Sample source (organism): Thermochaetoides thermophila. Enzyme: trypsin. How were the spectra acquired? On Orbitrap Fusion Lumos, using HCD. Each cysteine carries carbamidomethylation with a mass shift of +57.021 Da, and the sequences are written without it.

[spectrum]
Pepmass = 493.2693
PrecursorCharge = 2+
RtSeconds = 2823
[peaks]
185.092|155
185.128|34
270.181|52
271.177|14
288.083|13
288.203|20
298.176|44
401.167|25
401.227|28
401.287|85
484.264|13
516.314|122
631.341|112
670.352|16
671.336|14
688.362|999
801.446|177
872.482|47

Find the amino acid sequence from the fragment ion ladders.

The precursor, m/z 493.2693 with charge state 2+, has neutral mass 984.524 Da.

y ladder from the C-terminus, baseline water + proton = 19.018:
y2 288.203: +269.185 = maybe L/I + R; order not shown
y3 401.287: +113.084 = L/I
y4 516.314: +115.027 = D
y5 631.341: +115.027 = D
y6 688.362: +57.021 = G
y7 801.446: +113.084 = L/I
y8 872.482: +71.036 = A
Mass difference, last y ion to MH+: 113.05 = A with the terminal +42.01

b ions read from the N-terminal end; the starting point is a proton (1.007):
b2 185.092: +184.085 = maybe P + S; order not shown
b3 298.176: +113.084 = L/I

Putting the steps together: (ac)-AALGDDL(269.185 Da). This is not a full sequence. Read L as L or I.

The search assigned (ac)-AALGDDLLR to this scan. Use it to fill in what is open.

269.185 Da is LR, whose residues add up to 269.185.
Total: 984.524 Da calculated, 984.524 Da from the precursor.

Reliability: 99%
Peak annotations: 288.203 y2; 401.287 y3; 516.314 y4; 631.341 y5; 688.362 y6; 801.446 y7; 401.227 y7^2+; 872.482 y8; 185.092 b2; 298.176 b3; 271.177 y2-NH3; 670.352 y6-H2O; 671.336 y6-NH3; 270.181 a3; 484.264 prec-H2O^2+; 185.128 int(AL); 288.083 int(GDD); 401.167 int(LGDD)